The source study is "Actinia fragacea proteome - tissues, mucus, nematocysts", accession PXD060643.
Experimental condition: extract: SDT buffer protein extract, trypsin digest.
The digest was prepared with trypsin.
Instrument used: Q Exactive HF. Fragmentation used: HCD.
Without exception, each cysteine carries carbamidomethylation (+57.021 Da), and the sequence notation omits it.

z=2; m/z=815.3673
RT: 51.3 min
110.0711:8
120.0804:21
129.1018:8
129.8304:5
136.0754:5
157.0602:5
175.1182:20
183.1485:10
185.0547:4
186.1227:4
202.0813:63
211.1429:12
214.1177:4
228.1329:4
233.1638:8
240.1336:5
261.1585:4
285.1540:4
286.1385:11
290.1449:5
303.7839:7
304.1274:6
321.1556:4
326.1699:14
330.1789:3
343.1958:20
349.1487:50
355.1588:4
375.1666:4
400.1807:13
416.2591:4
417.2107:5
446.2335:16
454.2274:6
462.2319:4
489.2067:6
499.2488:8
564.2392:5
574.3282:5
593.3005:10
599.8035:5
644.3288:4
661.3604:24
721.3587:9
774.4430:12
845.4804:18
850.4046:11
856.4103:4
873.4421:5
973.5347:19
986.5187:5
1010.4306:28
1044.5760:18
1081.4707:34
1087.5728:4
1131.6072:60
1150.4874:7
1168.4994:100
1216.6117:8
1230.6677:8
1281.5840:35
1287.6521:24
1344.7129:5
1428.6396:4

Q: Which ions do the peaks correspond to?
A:
- y1, 175.12
- y2, 290.14
- y4, 446.23
- y5, 593.30
- y6, 721.36
- y7, 850.40
- y8, 1010.43
- y9, 1081.47
- y10, 1168.50
- y11, 1281.58
- y12, 1428.64
- b2, 202.08
- b3, 349.15
- b4, 462.23
- y10-H2O, 1150.49
- b2-NH3, 185.05
- a3, 321.16
- FL-CO internal, 233.16
- FL internal, 261.16
- imm F, 120.08

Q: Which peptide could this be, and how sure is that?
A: SNFLSACEQFGVDR
Match probability: 99%

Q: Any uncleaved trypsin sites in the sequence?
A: Count: 0.

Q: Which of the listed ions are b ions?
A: b2, b3 and b4.

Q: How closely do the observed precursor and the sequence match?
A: From the calculated m/z, 815.3699, an error of -3.2 ppm follows.

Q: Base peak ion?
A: m/z 1168.4994 is y10: the last 10 residues (SACEQFGVDR), charge 1+.